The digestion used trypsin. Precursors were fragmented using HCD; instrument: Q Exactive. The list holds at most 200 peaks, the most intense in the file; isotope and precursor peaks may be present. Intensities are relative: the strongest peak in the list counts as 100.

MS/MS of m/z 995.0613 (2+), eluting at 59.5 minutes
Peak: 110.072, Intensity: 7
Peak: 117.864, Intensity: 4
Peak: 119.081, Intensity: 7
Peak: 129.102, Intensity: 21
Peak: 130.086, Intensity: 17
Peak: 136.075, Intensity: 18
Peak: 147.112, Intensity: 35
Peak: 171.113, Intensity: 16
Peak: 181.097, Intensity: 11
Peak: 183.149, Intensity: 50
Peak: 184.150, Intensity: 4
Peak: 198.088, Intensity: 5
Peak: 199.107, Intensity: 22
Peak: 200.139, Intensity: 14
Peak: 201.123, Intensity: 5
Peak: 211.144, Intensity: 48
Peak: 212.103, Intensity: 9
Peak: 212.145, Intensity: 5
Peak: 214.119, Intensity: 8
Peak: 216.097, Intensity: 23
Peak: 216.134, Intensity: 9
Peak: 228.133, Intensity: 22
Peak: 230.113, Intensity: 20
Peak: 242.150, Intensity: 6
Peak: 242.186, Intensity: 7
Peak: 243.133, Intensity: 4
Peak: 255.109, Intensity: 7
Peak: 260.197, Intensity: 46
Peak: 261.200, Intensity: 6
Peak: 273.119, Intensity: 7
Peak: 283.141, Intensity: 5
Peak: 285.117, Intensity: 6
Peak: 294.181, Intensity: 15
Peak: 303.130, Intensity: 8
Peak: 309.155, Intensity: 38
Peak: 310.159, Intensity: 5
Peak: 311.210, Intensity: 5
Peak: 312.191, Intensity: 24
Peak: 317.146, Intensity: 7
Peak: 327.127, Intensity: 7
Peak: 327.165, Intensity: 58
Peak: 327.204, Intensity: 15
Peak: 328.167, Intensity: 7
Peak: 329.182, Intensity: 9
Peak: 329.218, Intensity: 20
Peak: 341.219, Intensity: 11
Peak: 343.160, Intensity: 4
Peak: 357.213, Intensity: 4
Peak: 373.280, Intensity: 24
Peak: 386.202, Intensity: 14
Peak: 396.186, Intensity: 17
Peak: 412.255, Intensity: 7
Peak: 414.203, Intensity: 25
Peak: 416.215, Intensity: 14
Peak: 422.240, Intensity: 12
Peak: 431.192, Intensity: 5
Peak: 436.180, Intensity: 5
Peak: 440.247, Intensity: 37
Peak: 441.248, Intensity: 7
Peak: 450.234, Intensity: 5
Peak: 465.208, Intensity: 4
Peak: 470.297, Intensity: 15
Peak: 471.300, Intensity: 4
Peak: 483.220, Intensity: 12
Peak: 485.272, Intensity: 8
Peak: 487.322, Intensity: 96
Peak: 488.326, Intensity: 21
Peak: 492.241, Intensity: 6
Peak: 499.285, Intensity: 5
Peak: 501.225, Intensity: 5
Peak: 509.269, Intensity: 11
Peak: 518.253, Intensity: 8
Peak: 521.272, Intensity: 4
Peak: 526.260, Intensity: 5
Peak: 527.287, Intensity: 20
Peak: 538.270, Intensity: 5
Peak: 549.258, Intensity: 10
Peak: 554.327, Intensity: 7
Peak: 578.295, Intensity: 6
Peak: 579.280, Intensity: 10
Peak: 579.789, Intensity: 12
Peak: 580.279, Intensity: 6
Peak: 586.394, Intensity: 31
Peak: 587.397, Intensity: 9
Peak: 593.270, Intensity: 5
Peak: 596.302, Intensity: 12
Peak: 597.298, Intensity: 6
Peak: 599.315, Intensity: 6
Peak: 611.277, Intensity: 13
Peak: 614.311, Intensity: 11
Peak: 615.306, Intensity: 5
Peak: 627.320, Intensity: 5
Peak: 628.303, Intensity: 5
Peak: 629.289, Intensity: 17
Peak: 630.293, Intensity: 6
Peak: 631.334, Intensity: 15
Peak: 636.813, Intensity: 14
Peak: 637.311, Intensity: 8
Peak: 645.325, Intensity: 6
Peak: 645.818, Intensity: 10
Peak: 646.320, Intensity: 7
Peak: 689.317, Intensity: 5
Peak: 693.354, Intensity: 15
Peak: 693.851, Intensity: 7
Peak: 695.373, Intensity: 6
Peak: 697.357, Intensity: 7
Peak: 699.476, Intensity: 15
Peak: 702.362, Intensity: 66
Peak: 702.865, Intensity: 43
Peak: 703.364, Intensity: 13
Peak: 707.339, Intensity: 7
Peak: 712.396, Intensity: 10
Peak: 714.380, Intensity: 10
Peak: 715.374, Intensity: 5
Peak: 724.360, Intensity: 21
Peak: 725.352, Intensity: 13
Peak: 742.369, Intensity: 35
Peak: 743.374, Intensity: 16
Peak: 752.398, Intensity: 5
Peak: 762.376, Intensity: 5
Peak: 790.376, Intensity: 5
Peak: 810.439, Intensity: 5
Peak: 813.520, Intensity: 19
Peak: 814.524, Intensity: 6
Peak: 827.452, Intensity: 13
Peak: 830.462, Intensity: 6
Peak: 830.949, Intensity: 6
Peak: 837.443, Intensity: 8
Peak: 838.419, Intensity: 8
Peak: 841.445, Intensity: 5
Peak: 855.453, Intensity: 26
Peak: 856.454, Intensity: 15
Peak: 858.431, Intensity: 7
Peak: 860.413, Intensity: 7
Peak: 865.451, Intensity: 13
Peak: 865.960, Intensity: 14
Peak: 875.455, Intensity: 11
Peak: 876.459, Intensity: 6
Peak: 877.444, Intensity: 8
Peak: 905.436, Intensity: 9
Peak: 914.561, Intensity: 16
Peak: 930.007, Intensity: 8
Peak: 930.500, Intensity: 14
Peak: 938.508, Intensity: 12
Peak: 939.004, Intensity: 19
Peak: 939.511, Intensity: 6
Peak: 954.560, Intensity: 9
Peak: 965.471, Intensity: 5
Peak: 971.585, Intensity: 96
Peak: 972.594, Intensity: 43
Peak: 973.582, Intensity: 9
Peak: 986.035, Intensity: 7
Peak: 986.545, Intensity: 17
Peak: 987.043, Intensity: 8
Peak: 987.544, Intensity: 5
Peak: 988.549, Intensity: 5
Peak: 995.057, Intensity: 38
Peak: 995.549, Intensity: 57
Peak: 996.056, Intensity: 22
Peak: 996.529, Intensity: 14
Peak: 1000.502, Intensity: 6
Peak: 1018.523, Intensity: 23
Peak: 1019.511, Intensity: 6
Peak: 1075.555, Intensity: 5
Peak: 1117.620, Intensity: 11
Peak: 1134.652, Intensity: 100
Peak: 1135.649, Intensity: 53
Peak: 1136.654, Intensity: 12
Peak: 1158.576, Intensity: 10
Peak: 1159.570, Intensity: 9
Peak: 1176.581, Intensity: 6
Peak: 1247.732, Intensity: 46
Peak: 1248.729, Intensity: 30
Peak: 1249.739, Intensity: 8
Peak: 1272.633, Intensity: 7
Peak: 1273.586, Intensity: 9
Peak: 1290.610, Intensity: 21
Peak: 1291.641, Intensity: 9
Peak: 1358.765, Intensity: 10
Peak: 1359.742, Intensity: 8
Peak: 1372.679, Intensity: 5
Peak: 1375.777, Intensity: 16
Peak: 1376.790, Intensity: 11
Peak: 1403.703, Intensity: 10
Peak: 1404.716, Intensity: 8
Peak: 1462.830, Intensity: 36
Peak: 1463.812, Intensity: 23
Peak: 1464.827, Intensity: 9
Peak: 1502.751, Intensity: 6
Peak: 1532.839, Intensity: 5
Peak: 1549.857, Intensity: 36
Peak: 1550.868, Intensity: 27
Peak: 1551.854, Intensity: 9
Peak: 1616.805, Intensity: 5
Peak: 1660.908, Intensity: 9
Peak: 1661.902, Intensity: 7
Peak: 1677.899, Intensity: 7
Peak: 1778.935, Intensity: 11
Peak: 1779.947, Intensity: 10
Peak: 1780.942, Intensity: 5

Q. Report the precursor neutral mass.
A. Subtract 1.00728 from the m/z and multiply the result by 2: 1988.108 Da.

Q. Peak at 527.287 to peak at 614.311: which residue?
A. It works out to 87.024, which fits serine (S) (residue mass 87.032).

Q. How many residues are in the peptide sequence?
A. 18 residues long.

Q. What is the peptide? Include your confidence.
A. LPTQSSQLYGTNLVNLLK
Confidence in the match: 90%
Alternatives: -

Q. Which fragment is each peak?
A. 129.102: y1-H2O; 130.086: y1-NH3; 136.075: imm(Y); 147.112: y1; 171.113: int(PT-CO); 181.097: int(PT-H2O); 183.149: a2; 184.150: a2+i; 198.088: int(QS-H2O); 199.107: int(PT); 200.139: int(NL-CO); 211.144: b2; 212.103: int(TQ-H2O); 212.145: b2+i; 214.119: int(VN); 216.097: int(QS); 228.133: int(NL); 230.113: int(TQ); 242.150: int(QL); 242.186: y2-H2O; 255.109: int(GTN-H2O); 260.197: y2; 261.200: y2+i; 273.119: int(GTN); 285.117: int(QSS-H2O); 294.181: b3-H2O; 303.130: int(QSS); 309.155: int(PTQ-H2O); 310.159: int(PTQ-H2O)+i; 312.191: b3; 317.146: int(TQS); 327.165: int(PTQ); 327.204: int(NLV); 328.167: int(PTQ)+i; 329.182: int(SQL); 341.219: int(NLL); 373.280: y3; 386.202: int(GTNL); 412.255: a4; 416.215: int(SSQL); 422.240: b4-H2O; 436.180: int(YGTN); 440.247: b4; 441.248: int(NLVN); 470.297: y4-NH3; 471.300: y4-NH3+i; 487.322: y4; 488.326: y4+i; 492.241: int(SQLY); 499.285: a5; 501.225: int(PTQSS); 509.269: b5-H2O; 527.287: b5; 586.394: y5; 587.397: y5+i; 596.302: b6-H2O; 597.298: b6-NH3; 614.311: b6; 629.289: int(PTQSSQ); 630.293: int(PTQSSQ)+i; 699.476: y6; 714.380: a7; 724.360: b7-H2O; 725.352: b7-NH3; 742.369: b7; 743.374: b7+i; 813.520: y7; 814.524: y7+i; 830.462: y15-H2O(2+); 830.949: y15-NH3(2+); 837.443: b8-H2O; 838.419: b8-NH3; 855.453: b8; 856.454: b8+i; 914.561: y8; 930.007: y17-NH3(2+); 938.508: y17(2+); 939.004: y17(2+)+i; 939.511: y17(2+)+2i; 954.560: y9-NH3; 971.585: y9; 972.594: y9+i; 986.035: precursor-H2O(2+); 986.545: precursor-NH3(2+); 987.043: precursor-NH3(2+)+i; 987.544: precursor-NH3(2+)+2i; 995.057: precursor(2+); 1000.502: b9-H2O; 1018.523: b9; 1075.555: b10; 1117.620: y10-NH3; 1134.652: y10; 1135.649: y10+i; 1136.654: y10+2i; 1158.576: b11-H2O; 1159.570: b11-H2O+i; 1176.581: b11; 1247.732: y11; 1248.729: y11+i; 1249.739: y11+2i; 1272.633: b12-H2O; 1273.586: b12-NH3; 1290.610: b12; 1358.765: y12-NH3; 1375.777: y12; 1376.790: y12+i; 1403.703: b13; 1404.716: b13+i; 1462.830: y13; 1532.839: y14-NH3; 1549.857: y14; 1550.868: y14+i; 1616.805: b15; 1660.908: y15-NH3; 1661.902: y15-NH3+i; 1677.899: y15; 1778.935: y16; 1779.947: y16+i; 1780.942: y16+2i

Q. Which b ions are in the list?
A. b2, b3, b4, b5, b6, b7, b8, b9, b10, b11, b12, b13 and b15.

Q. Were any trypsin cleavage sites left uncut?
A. No site was missed.

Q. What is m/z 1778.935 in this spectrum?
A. mz=1778.935; ion=y16; description=the last 16 residues (TQSSQLYGTNLVNLLK), charge 1+

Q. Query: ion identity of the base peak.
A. The ion at m/z 1134.652 is y10, corresponding to the last 10 residues (YGTNLVNLLK), charge 1+.